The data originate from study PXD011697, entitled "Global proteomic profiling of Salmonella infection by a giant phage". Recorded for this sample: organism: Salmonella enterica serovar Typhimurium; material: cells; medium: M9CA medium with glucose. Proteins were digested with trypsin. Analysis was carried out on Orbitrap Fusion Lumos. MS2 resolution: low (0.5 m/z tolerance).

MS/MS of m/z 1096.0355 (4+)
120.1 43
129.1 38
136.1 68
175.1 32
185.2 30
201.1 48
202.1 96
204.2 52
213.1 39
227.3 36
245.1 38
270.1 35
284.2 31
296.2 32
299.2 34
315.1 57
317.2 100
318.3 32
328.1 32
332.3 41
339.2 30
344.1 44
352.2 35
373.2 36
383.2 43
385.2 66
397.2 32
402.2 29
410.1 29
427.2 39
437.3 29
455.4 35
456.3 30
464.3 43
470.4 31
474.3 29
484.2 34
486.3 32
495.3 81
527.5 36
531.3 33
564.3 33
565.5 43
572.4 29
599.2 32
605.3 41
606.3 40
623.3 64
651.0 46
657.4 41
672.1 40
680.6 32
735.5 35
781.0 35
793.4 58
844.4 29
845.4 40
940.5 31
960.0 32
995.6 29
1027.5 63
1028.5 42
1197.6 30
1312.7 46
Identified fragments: 204.2 y2, 402.2 y4, 1197.6 y11, 129.1 y1-H2O, 120.1 imm(F), 136.1 imm(Y)
Assignment: C[Carbamidomethyl]VFFEQQDAAFKAVDYLISQGHREIAC[Carbamidomethyl]M[Oxidation]TVPIHTPTGK 0.60
Precursor neutral mass: 4380.113 Da